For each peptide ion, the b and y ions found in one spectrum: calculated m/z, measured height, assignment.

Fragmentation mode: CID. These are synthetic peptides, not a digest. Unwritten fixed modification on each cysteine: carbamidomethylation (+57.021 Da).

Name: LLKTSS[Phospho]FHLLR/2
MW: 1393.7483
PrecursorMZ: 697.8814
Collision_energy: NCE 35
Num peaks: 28
227.175 40 b2
272.179 30 b5^2+
288.203 140 y2
343.211 40 y5^2+
355.270 170 b3
355.678 70 b6^2+
401.287 250 y3
426.710 80 y6^2+
429.212 80 b7^2+
456.318 420 b4
470.226 130 y7^2+
497.742 100 b8^2+
538.346 340 y4
543.350 120 b5
554.284 80 b9^2+
584.797 999 y9^2+
610.826 200 b10^2+
641.339 799 y10^2+
685.414 410 y5
710.348 10 b6
852.413 130 y6
857.417 70 b7
939.445 270 y7
994.476 140 b8
1040.492 370 y8
1107.560 120 b9
1168.587 80 y9
1220.644 200 b10

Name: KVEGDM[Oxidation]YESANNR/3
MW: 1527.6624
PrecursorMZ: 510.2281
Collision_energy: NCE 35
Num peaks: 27
228.171 20 b2
237.625 10 y4^2+
281.141 100 y5^2+
289.162 40 y2
338.652 90 b6^2+
345.662 30 y6^2+
357.213 60 b3
403.205 290 y3
420.184 120 b7^2+
427.194 50 y7^2+
474.242 180 y4
484.705 999 b8^2+
500.711 40 y8^2+
528.221 200 b9^2+
529.262 80 b5
561.274 789 y5
563.740 120 b10^2+
586.735 40 y10^2+
620.761 40 b11^2+
651.257 20 y11^2+
676.297 200 b6
677.783 70 b12^2+
690.317 100 y6
700.791 10 y12^2+
839.360 100 b7
853.380 20 y7
968.403 60 b8

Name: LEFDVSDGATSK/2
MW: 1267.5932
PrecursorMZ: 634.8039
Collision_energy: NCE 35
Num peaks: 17
243.134 291 b2
335.193 42 y3
390.202 62 b3
463.251 104 y5
505.229 104 b4
513.741 187 y10^2+
578.278 166 y6
604.298 312 b5
665.310 666 y7
691.330 42 b6
764.378 187 y8
806.357 62 b7
879.405 270 y9
934.415 42 b9
1026.474 999 y10
1035.463 21 b10
1155.516 21 y11

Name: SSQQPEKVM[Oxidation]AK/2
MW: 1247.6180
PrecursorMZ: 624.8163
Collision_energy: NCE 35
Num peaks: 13
365.185 20 y3
431.188 30 b4
464.254 30 y4
528.241 20 b5
537.784 30 y9^2+
551.763 20 b10^2+
581.300 30 y10^2+
592.349 999 y5
818.444 160 y7
884.447 10 b8
946.503 10 y8
1031.483 10 b9
1102.520 30 b10

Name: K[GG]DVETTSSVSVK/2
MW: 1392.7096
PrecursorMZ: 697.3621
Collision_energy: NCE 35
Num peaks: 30
246.181 10 y2
303.676 10 y6^2+
333.213 300 y3
354.200 20 y7^2+
358.172 330 b2
404.724 20 y8^2+
432.282 70 y4
438.209 30 b7^2+
457.241 450 b3
469.245 330 y9^2+
481.725 20 b8^2+
519.314 170 y5
531.259 60 b9^2+
574.775 80 b10^2+
576.293 60 y11^2+
586.283 340 b4
606.346 240 y6
624.309 360 b11^2+
687.331 739 b5
707.393 240 y7
788.378 120 b6
808.441 799 y8
875.411 140 b7
937.484 999 y9
962.443 40 b8
1036.552 949 y10
1061.511 270 b9
1148.543 50 b10
1151.579 130 y11
1247.611 210 b11